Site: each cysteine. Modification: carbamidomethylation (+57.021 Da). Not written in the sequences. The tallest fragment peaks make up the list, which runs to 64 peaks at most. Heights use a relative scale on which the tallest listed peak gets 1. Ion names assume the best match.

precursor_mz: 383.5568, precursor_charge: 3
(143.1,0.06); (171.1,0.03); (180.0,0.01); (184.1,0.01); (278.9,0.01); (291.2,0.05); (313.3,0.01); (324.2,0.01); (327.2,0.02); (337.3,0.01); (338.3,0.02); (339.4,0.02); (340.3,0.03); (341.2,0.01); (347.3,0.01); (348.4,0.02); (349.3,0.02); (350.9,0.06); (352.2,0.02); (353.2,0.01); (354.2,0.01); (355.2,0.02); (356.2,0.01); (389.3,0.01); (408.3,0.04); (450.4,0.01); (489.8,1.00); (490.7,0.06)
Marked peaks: {"y6++": 350.9, "y7++ +D": 408.3, "y8++ +Y": 489.8, "b2+ +GI": 171.1, "a2+": 143.1}
Candidates: {"GIYDIHVGLR[+6.0201]": 0.60}

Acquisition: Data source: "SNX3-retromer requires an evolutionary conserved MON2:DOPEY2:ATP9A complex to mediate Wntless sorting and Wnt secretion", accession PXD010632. The sample derives from Homo sapiens. Experimental condition: strain: RPE-1; material: cell lysate; extract: GFP nanotrap immunoprecipitation; silac channels: GFP (light), GFP-SNX3 (medium), GFP-SNX12 (heavy). enzyme=trypsin. The fragmentation method was CID, and the measurements were made on LTQ Orbitrap Velos. Fragment tolerance: 0.5 m/z.